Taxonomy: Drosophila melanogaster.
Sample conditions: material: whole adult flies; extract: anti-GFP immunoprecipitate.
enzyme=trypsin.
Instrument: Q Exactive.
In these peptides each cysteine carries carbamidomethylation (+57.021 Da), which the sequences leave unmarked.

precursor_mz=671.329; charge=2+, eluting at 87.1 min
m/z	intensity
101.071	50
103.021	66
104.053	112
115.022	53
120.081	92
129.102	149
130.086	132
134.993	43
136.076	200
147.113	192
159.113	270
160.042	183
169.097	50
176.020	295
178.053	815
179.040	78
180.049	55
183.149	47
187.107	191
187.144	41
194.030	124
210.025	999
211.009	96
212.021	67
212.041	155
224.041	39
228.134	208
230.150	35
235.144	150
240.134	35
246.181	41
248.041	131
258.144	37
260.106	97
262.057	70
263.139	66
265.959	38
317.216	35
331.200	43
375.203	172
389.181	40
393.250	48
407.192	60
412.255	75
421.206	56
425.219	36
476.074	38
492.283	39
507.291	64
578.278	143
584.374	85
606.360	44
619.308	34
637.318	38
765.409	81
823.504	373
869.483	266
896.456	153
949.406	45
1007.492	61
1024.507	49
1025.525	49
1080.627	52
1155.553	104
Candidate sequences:
1. SVMQMKEDFVK	almost certain
Formula: C58H96N14O18S2 | Theoretical neutral mass: 1340.6468 Da | Share of listed intensity explained: 26% | Precursor neutral mass: 1340.643 Da | Residues the ladder does not order: S1-V2, E7-D8
Peak labels: 159.113: a2; 147.113: y1; 187.107: b2; 896.456: y7; 129.102: y1-H2O; 578.278: y9 2+; 130.086: y1-NH3; 104.053: imm. M; 1155.553: y9; 120.081: imm. F; 765.409: y6; 1007.492: y8-NH3; 101.071: imm. Q; 169.097: b2-H2O; 1024.507: y8; 393.250: y3; 949.406: b8; 246.181: y2; 637.318: y5; 619.308: y5-H2O
Another precursor seems to contribute: YVSGIPAAPAVVAK/2 at m/z 671.89, with 263.139: b2; 317.216: y3; 407.192: b4; 584.374: y6; 823.504: y9